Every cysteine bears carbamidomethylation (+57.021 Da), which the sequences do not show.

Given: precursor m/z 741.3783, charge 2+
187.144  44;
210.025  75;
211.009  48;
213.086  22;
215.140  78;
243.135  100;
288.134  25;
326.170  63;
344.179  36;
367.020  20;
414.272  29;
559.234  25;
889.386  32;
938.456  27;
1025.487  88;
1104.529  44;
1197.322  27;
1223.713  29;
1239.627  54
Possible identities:
* IETLSNEANSYIK [fairly confident, 90%]
Mods: none
Elemental formula: C64H104N16O24
Calculated monoisotopic mass: 1480.7409 Da
Mass error: +0.7 ppm
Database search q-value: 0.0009
Neutral mass: 1480.742 Da
Stretches of unproven order: I1-E2, N6-K13
Fragment ions: 938.456 is y8 | 1025.487 is y9 | 1239.627 is y11 | 243.135 is b2 | 344.179 is b3 | 326.170 is b3-H2O | 215.140 is a2

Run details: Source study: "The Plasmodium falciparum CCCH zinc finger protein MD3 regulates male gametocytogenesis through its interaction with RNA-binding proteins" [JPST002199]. Sample details: organism: Plasmodium falciparum. Protein digestion was performed with trypsin. Fragmented using HCD.